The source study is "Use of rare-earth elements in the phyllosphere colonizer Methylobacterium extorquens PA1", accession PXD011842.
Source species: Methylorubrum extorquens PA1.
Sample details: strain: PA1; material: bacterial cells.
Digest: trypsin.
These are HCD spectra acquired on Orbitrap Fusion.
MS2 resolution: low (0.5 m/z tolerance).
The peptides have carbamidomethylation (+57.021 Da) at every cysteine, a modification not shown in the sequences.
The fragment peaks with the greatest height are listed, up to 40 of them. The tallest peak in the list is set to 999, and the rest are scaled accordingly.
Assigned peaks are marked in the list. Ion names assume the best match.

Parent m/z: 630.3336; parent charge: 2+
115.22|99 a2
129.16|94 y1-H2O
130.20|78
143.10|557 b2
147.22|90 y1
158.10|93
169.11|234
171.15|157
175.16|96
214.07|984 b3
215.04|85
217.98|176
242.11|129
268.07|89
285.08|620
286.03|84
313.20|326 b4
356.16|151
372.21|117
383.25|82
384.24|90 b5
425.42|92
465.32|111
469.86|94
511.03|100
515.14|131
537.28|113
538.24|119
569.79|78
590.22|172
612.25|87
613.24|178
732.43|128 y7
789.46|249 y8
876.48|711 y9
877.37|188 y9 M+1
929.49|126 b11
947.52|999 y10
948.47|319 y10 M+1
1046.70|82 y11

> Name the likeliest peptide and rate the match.
* AAAVASGNEGTIAK (prob. 0.99)